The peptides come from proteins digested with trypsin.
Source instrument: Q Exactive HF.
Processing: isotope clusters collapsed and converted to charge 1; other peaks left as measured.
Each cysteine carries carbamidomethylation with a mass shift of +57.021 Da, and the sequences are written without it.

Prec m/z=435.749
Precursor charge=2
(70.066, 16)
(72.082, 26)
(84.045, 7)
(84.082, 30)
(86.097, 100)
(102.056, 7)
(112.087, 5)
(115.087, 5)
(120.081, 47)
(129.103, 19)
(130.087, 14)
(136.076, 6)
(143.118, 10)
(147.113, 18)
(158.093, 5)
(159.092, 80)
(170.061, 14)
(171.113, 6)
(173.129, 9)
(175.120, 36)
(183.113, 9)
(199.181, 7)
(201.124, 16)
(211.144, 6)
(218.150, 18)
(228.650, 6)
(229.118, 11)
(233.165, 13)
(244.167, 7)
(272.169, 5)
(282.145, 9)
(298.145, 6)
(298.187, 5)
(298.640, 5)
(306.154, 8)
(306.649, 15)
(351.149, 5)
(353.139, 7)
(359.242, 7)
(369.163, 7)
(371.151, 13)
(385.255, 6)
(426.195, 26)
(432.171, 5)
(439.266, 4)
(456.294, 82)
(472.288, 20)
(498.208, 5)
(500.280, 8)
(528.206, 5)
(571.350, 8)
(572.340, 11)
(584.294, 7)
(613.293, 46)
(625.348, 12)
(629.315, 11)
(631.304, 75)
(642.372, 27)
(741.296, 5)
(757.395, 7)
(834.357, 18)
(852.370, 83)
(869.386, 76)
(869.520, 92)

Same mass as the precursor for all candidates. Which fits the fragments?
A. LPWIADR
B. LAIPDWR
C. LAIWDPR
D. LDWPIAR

D, namely LDWPIAR. The b and y ions that match come to 3 for A, 2 for B, 3 for C and 7 for D.

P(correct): 0.99
Matched peaks: immonium P at 70.066, immonium L/I at 86.097, immonium R-17 at 112.087, y1-17 at 158.093, immonium W at 159.092, y1 at 175.120, a2 at 201.124, y4^2+ at 228.650, b2 at 229.118, y3 at 359.242, y4-17 at 439.266, y4 at 456.294, y5-17 at 625.348, y5 at 642.372, y6 at 757.395